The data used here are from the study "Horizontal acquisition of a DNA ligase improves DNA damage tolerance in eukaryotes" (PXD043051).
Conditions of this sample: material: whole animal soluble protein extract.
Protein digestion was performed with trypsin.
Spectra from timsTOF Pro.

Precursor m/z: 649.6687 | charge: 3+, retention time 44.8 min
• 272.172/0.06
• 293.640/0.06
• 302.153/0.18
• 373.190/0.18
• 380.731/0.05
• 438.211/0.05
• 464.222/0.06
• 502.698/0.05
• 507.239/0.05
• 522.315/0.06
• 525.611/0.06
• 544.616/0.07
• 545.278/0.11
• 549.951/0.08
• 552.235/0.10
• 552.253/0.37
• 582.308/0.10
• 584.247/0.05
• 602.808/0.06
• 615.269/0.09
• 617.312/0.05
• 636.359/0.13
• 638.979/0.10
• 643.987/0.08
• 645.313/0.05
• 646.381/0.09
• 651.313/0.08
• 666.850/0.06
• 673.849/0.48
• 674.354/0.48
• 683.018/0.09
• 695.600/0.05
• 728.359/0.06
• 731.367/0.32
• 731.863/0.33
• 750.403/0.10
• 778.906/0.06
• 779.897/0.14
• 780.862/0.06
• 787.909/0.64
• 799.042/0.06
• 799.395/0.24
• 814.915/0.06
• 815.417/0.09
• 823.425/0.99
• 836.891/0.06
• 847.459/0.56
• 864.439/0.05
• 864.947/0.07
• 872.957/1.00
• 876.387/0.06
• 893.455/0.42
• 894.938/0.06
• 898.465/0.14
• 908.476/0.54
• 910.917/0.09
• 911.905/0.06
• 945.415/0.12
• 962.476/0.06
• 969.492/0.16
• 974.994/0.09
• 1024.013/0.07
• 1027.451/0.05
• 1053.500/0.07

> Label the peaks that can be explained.
272.172 y2 | 302.153 b3 | 373.190 b4 | 522.315 y4 | 582.308 y15³⁺ | 617.312 y10²⁺ | 636.359 y5 | 643.987 p-NH3³⁺ | 673.849 y11²⁺ | 674.354 y11²⁺ M+1 | 731.367 y12²⁺ | 731.863 y12²⁺ M+1 | 750.403 y6 | 778.906 y13-H2O²⁺ | 787.909 y13²⁺ | 814.915 y14-NH3²⁺ | 815.417 y14-NH3²⁺ M+1 | 823.425 y14²⁺ | 847.459 y7 | 864.439 y15-NH3²⁺ | 864.947 y15-NH3²⁺ M+1 | 872.957 y15²⁺ | 908.476 y16²⁺ | 962.476 y8

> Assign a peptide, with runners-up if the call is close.
MAVALDLRDDPNNIHPR
Reliability: 99%